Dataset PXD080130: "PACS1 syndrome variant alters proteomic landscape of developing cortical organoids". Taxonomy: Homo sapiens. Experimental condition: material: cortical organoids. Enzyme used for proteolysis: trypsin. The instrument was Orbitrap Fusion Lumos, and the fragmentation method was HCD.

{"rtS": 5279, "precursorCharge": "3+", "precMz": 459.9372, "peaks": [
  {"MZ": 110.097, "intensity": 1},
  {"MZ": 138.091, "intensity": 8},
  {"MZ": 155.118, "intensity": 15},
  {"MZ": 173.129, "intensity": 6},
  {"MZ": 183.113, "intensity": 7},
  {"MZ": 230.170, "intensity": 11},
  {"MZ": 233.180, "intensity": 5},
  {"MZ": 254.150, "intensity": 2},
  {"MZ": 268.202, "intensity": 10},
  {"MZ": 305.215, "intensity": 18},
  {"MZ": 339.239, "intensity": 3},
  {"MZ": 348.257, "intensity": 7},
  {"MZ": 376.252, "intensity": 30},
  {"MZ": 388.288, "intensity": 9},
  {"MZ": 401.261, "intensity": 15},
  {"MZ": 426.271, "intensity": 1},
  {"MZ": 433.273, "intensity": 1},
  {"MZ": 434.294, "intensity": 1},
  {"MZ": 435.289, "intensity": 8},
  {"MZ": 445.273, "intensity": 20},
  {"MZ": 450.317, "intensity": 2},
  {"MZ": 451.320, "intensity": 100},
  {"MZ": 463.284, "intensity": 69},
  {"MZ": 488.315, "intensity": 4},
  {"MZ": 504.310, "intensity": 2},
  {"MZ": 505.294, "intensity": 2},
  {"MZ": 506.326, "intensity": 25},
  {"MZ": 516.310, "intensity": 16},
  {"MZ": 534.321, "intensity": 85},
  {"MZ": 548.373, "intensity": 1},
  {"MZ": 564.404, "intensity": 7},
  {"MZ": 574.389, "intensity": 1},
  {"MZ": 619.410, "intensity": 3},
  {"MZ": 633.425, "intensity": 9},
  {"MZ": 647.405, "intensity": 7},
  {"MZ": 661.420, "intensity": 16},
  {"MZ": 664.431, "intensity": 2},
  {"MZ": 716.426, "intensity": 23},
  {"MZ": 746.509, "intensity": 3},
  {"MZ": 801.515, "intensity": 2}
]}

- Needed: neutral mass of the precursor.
  1376.790 Da [(m/z − 1.00728) × 3].

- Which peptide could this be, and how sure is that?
  (+304.21)-ASAIS(+79.97)IK(+304.21)
Match probability: 99%
Competing matches: none close

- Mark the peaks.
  {"451.320": "y1", "564.404": "y2", "376.252": "b1", "463.284": "b2", "534.321": "b3", "647.405": "b4", "434.294": "y1-NH3", "633.425": "y3-H3PO4", "746.509": "y4-H3PO4", "445.273": "b2-H2O", "516.310": "b3-H2O", "716.426": "b5-H3PO4", "348.257": "a1", "435.289": "a2", "506.326": "a3", "619.410": "a4", "305.215": "intact tag"}

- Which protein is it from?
  PEST proteolytic signal-containing nuclear protein (PCNP, Q8WW12), residues 83 to 89.